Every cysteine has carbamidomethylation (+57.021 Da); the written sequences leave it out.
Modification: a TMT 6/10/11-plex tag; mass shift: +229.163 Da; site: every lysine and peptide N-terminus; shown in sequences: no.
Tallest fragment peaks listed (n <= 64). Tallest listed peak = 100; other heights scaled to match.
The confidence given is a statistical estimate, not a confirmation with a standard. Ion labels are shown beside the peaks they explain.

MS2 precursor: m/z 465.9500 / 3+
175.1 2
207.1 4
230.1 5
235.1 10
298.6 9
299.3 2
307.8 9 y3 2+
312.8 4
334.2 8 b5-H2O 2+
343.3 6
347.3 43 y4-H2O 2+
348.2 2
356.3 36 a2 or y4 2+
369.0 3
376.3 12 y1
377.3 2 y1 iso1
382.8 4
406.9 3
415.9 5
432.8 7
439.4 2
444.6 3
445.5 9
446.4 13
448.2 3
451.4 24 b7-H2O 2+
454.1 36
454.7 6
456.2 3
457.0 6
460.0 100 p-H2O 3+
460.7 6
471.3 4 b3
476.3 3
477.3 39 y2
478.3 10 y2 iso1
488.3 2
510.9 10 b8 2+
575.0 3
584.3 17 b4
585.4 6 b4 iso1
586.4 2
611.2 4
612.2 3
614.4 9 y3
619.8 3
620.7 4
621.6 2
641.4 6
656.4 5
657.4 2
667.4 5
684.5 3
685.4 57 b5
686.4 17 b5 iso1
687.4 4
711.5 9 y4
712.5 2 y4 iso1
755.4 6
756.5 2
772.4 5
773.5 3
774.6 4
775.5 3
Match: PGSITPHTK, confident
PTMs: only the fixed ones; Molecular formula: C57[13C]8H108N14[15N]2O17; Calculated monoisotopic mass: 1394.8287 Da; Error: -0.4 ppm; Share of listed intensity explained: 64%; Bonds covered: 6 of 8; Protein's organism: Synechococcus elongatus; Measured neutral mass: 1394.828 Da

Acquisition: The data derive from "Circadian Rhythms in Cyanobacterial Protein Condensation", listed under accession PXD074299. Organism of origin: Synechococcus elongatus PCC 7942 = FACHB-805. The sample: strain: PCC 7942; time: dusk; extract: insoluble pellet fraction. Proteins were digested with trypsin. Acquisition: CID on Orbitrap Fusion Lumos. Fragment m/z values are accurate only to about 0.5.